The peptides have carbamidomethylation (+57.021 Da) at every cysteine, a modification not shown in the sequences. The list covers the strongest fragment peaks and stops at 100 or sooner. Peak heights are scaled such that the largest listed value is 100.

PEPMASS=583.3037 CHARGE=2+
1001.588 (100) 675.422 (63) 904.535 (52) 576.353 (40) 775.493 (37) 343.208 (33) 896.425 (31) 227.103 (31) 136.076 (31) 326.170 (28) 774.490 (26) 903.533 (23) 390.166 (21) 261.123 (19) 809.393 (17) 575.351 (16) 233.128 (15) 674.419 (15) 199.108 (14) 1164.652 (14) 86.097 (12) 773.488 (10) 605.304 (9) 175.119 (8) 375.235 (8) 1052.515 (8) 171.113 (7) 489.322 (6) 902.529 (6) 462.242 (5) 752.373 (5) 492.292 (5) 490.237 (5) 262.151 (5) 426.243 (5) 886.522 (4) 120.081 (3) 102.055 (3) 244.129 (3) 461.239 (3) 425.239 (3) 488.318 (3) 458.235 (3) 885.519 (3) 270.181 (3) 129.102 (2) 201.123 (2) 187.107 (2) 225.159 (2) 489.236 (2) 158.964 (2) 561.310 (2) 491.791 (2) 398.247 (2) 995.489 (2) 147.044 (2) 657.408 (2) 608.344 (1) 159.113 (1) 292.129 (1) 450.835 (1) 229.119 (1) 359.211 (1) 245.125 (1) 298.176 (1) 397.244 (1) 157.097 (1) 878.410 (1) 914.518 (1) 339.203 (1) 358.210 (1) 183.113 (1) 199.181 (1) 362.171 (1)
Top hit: LGVSGFFDPAR
Match confidence: high
Elemental formula: C54H80N14O15
Cleavages seen: 9 of 10
Protein's organism: Candidatus Nitrosocaldus
Measured neutral mass: 1164.593 Da
Stretches of unproven order: P9-A10
Peak labels: Imm-L/I 86.097 | Imm-F 120.081 | b2+ 171.113 | y1+ 175.119 | int(GVS) 244.129 | b3+ 270.181 | int(SGF) 292.129 | b4-H2O+ 339.203 | y3+ 343.208 | y4+ 458.235 | y5+ 605.304 | y6+ 752.373 | y7+ 809.393 | y8-H2O+ 878.410 | y8+ 896.425 | y9+ 995.489 | y10+ 1052.515

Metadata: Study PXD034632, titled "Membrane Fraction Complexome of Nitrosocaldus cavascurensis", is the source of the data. The sample was taken from Candidatus Nitrosocaldus cavascurensis. Recorded for this sample: material: cell membrane fraction; medium: freshwater medium with 1 mM ammonium chloride and 1 mM pyruvate; setting: bioreactor batch culture at 68 °C, pH 7.0; extract: n-dodecyl-beta-D-maltoside solubilized membrane proteins, blue-native PAGE gel bands. The peptides result from digestion with trypsin. The experiment used Q Exactive HF as its mass spectrometer. Peaks come from MaxQuant's processed lists, in which most multiply charged fragments are given as 1+.